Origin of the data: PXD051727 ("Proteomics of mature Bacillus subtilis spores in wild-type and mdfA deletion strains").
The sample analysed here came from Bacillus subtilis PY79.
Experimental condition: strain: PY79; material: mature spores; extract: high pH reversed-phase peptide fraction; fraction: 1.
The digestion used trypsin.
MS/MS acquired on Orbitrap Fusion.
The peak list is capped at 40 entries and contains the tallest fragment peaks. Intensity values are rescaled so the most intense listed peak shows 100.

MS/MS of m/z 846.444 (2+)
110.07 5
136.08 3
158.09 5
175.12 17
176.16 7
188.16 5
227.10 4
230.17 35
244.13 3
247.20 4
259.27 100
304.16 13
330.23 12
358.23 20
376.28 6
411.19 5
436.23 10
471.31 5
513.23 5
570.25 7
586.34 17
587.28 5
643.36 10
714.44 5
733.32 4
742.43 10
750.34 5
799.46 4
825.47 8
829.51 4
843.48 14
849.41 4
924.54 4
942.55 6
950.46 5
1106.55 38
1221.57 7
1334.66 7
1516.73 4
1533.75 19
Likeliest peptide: [+229.1629]-QLDGVTVYGPEER [0.99]
Elemental formula: C71[13C]4H119N18[15N]O25
Share of listed intensity explained: 61%
Bond coverage: 10 of 12
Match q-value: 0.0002
Source protein: Cysteine desulfurase SufS (sufS, O32164)
Observed mass: 1690.873 Da
Peak labels:
- 175.12: y1 +R
- 304.16: y2 +E
- 587.28: y5 +GPE
- 750.34: y6 +Y
- 849.41: y7 +V
- 950.46: y8 +T
- 1106.55: y10 +GV
- 1221.57: y11 +D
- 1334.66: y12 +L
- 358.23: b1 +[+229.1629]-Q
- 471.31: b2 +L
- 586.34: b3 +D
- 643.36: b4 +G
- 742.43: b5 +V
- 843.48: b6 +T
- 942.55: b7 +V
- 158.09: y1-17
- 513.23: y4-17
- 570.25: y5-17
- 733.32: y6-17
- 825.47: b6-18
- 924.54: b7-18
- 330.23: a1
- 714.44: a5
- 227.10: internal-PE
- 136.08: immonium Y
- 230.17: cleaved tag